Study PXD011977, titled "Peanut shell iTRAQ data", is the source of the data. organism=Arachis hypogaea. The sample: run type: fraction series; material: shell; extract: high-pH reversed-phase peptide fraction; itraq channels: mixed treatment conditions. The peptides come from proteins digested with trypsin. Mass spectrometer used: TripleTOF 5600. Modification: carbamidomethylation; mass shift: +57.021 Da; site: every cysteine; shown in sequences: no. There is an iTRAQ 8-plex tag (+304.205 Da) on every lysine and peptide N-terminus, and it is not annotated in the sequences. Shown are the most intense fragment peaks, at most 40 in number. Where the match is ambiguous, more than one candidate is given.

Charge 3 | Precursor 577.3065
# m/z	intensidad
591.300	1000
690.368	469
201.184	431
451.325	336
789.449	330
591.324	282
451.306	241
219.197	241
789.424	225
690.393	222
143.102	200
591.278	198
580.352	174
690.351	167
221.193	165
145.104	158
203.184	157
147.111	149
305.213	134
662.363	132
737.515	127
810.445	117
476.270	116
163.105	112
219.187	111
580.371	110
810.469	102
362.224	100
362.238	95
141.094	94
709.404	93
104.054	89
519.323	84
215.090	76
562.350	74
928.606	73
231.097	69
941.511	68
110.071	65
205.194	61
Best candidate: GGGDVVMTEEK
Confidence: high
Modifications: only the fixed ones; Monoisotopic mass: 1728.9178 Da; Intensity explained: 42%; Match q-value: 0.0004; Protein match: ubiquitinyl hydrolase 1 (Ahy_A05g021852, A0A444YX62); Residues: 94-104; Organism: Arachis hypogaea; Precursor neutral mass: 1728.898 Da; Order not shown by the fragments: none
Interpreted peaks:
- 104.054: imm. M
- 305.213: cleaved tag
- 362.238: b1
- 451.325: y1
- 476.270: b3
- 562.350: y2-H2O
- 580.352: y2
- 591.300: b4
- 690.368: b5
- 709.404: y3
- 789.449: b6
- 810.445: y4